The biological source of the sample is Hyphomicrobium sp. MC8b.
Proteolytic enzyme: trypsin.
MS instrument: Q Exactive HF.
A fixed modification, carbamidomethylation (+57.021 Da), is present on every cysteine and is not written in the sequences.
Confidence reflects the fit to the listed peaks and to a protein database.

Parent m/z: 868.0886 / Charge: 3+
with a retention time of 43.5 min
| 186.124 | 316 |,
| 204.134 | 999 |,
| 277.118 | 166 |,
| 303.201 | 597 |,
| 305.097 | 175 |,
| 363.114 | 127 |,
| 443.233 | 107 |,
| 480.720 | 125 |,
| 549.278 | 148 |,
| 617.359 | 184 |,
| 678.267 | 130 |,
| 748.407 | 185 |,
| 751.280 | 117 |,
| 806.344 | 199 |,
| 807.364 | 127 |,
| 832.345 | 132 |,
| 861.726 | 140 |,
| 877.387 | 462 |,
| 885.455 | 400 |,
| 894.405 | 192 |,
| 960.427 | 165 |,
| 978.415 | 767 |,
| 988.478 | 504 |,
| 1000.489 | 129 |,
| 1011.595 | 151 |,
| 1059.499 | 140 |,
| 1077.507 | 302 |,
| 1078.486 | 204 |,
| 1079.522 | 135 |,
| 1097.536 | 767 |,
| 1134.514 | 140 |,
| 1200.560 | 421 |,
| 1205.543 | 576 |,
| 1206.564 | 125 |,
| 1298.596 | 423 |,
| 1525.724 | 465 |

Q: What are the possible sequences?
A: KVSAECMATVGAVSNPDHMNTVVGK
Probability correct: 99%

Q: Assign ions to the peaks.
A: 204.134 is y2; 303.201 is y3; 617.359 is y6; 748.407 is y7; 885.455 is y8; 443.233 is y8 2+; 1000.489 is y9; 1097.536 is y10; 549.278 is y10 2+; 1298.596 is y12; 1525.724 is y15; 806.344 is b7; 877.387 is b8; 1077.507 is b10; 1134.514 is b11; 1205.543 is b12; 186.124 is y2-H2O; 1079.522 is y10-H2O; 960.427 is b9-H2O; 480.720 is b9-H2O 2+; 1059.499 is b10-H2O; 363.114 is CMA internal

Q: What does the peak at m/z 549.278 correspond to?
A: What appears at m/z 549.278 is y10 2+, namely the last 10 residues (PDHMNTVVGK), charge 2+.